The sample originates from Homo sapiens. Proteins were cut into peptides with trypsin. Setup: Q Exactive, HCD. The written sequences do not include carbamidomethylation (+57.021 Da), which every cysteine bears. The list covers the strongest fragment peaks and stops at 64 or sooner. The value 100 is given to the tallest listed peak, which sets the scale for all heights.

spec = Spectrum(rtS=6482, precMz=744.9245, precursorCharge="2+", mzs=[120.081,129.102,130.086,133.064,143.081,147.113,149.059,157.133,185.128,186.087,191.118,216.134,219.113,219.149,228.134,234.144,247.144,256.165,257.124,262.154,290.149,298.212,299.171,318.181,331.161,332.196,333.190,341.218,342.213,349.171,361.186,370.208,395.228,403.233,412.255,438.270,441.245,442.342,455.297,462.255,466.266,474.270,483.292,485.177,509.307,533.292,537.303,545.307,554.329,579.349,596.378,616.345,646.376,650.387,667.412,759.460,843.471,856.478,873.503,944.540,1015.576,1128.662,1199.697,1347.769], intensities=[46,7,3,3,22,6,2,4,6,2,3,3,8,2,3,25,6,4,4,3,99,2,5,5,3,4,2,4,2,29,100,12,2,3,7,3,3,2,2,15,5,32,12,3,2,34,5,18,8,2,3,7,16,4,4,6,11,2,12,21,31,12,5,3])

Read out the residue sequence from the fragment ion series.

The precursor, m/z 744.9245 with charge state 2+, has neutral mass 1487.834 Da.

y ladder (C-terminus first), start = water + proton (19.018):
y1 147.113: +128.095 = K
y2 234.144: +87.031 = S
y3 349.171: +115.027 = D
y4 462.255: +113.084 = L/I
y5 533.292: +71.037 = A
y6 646.376: +113.084 = L/I
y7 759.460: +113.084 = L/I
y8 873.503: +114.043 = N
y9 944.540: +71.037 = A
y10 1015.576: +71.036 = A
y11 1128.662: +113.086 = L/I
y12 1199.697: +71.035 = A
Spacing between the final y ion and MH+: 289.14 = a gap of unknown composition

The b ions, taken from the N-terminus, build up from a proton (1.007):
b? 143.081: +142.074 = possibly A + A
b? 290.149: +147.068 = F
b? 361.186: +71.037 = A
b? 474.270: +113.084 = L/I
b? 545.307: +71.037 = A
b? 616.345: +71.038 = A
b? 843.471: +227.126 = possibly A + R, or L/I + N, or Q + V (order not shown)

Reading, N- to C-terminus: [142.074 Da]FALAANLLALDSK (unresolved stretches are given as masses). I and L are not distinguished.

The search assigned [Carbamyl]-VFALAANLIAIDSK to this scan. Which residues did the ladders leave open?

142.074: [Carbamyl]-V, 142.074 by calculation
Total: 1487.835 Da calculated, 1487.834 Da from the precursor.

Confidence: fairly high
Identified fragments:
361.186,b3
290.149,b2
120.081,imm F
533.292,y5
474.270,b4
1015.576,y10
349.171,y3
234.144,y2
143.081,b1
944.540,y9
545.307,b5
646.376,y6
462.255,y4
370.208,internal-LAAN
1128.662,y11
873.503,y8
843.471,b8
219.113,internal-FA
129.102,y1-H2O
616.345,b6
412.255,internal-ANLI
759.460,y7
147.113,y1
185.128,internal-AL
299.171,internal-ANL
1199.697,y12
257.124,internal-AAN
157.133,internal-AL-CO
341.218,internal-NLI
332.196,internal-FAL
256.165,internal-ALA
331.161,y3-H2O
191.118,internal-FA-CO
403.233,internal-FALA
228.134,internal-NL
130.086,y1-NH3
262.154,a2
216.134,y2-H2O
186.087,internal-AN
333.190,a3
298.212,internal-LIA
856.478,y8-NH3